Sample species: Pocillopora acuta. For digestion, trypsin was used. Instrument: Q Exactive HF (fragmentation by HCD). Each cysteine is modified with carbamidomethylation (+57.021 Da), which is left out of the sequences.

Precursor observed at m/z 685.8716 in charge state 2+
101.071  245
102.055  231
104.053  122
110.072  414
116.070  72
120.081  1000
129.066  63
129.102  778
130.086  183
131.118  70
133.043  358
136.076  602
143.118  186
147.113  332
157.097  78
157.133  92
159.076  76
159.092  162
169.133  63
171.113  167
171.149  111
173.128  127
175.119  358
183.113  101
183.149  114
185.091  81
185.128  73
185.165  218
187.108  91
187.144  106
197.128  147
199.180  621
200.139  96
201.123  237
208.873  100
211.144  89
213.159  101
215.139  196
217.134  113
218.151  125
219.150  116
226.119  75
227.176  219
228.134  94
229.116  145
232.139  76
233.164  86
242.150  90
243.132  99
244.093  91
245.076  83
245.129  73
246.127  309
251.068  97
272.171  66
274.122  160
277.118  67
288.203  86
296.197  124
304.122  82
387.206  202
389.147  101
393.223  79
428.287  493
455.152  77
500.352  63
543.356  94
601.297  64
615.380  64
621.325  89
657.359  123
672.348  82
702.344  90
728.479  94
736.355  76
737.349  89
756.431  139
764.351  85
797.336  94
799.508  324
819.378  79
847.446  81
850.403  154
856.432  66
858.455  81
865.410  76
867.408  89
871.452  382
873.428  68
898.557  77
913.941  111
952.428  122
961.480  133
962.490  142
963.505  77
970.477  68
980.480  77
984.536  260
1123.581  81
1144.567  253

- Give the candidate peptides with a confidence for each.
  ILCIDVNDPLAK [near certain, 99%]

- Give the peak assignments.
  129.102  y1-H2O
199.180  a2
428.287  y4
871.452  y8
133.043  imm(C(cam))
147.113  y1
984.536  y9
1144.567  y10
201.123  y2-NH3
227.176  b2
387.206  b3
130.086  y1-NH3
756.431  y7
218.151  y2
657.359  y6
389.147  int CID
200.139  y2-H2O

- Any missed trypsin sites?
  None.